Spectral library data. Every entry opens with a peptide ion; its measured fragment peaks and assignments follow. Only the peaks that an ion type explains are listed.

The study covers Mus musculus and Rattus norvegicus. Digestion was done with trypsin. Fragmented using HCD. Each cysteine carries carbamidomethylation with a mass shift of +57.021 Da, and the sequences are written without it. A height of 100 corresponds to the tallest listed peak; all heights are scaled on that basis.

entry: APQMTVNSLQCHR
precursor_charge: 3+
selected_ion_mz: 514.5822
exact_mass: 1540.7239
ms2:
  101.071: 47  # immonium Q
  110.071: 53  # immonium H
  133.043: 21  # immonium C(cam)
  141.102: 48  # a2
  169.097: 21  # b2
  175.119: 71  # y1
  457.711: 22  # y7^2
  472.206: 44  # y3
  490.903: 21  # y12^3
  600.264: 100  # y4
  623.290: 22  # y10^2
  800.378: 34  # y6
  914.420: 43  # y7
Probability: 0.99

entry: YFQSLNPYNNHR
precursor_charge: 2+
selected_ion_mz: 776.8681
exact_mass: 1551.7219
ms2:
  101.071: 19  # immonium Q
  120.080: 18  # immonium F
  136.075: 32  # immonium Y
  175.119: 20  # y1
  276.134: 12  # FQ internal
  283.143: 40  # a2
  311.136: 14  # b2
  439.192: 11  # b3
  508.216: 11  # b4-H2O
  783.354: 10  # y6-NH3
  800.377: 100  # y6
  897.403: 11  # y7-NH3
  914.421: 63  # y7
  1027.501: 18  # y8
  1114.534: 39  # y9
  1242.598: 18  # y10
Probability: 0.99

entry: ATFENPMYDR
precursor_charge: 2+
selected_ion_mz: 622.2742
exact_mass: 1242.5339
ms2:
  102.055: 12  # immonium E
  120.081: 100  # immonium F
  136.075: 13  # immonium Y
  145.097: 11  # a2
  173.091: 9  # b2
  175.119: 38  # y1
  221.127: 9  # TF-CO internal
  244.092: 12  # EN internal
  249.123: 49  # TF internal
  277.118: 30  # FE internal
  302.149: 13  # b3-H2O
  681.301: 63  # y5
  795.342: 31  # y6
  924.386: 22  # y7
  1071.456: 16  # y8
Probability: 0.99